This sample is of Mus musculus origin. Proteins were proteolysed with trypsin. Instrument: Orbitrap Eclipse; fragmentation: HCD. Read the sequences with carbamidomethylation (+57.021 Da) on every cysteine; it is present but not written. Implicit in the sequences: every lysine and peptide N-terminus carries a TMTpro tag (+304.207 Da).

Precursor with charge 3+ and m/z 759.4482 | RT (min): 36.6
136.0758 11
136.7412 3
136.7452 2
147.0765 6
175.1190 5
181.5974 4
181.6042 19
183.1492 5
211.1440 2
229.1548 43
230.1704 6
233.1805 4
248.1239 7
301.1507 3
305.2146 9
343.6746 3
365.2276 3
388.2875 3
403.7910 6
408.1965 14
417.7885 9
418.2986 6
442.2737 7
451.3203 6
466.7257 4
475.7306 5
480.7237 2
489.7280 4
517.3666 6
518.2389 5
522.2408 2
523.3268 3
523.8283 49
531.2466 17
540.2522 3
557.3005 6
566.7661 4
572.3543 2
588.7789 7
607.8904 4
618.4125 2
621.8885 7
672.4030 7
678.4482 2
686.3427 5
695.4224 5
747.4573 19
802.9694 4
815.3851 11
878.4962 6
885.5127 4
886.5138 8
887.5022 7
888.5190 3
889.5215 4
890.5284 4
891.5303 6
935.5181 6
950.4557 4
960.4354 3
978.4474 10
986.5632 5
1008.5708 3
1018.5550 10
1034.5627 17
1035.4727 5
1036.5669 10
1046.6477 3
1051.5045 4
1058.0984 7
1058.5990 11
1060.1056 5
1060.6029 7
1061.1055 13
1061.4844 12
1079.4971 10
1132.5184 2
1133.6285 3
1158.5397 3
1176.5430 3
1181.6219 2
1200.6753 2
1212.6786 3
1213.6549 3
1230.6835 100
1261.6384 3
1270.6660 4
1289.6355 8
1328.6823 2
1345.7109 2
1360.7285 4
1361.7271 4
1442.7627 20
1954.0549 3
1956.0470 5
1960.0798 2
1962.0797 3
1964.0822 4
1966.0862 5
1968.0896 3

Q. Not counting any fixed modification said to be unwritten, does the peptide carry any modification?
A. Nope.

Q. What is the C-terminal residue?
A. R, that is, arginine.

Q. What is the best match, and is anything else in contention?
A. PKPDPVFQSPSTVLR
Posterior probability: 0.99
Could also be: none close

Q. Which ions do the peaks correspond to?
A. 175.1190 y1, 305.2146 intact tag, 417.7885 b2++, 523.8283 b4++, 572.3543 b5++, 621.8885 b6++, 672.4030 y6, 695.4224 b7++, 802.9694 b9++, 887.5022 y8, 986.5632 b13-NH3++, 1034.5627 y9, 1046.6477 b4, 1133.6285 y10, 1212.6786 y11-H2O, 1213.6549 y11-NH3, 1230.6835 y11, 1328.6823 y12-NH3, 1345.7109 y12, 1442.7627 y13

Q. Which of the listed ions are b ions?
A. b2, b4, b5, b6, b7 and b9.

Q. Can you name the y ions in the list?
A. y1, y6, y8, y9, y10, y11, y12 and y13.

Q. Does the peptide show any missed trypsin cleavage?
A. The peptide contains none.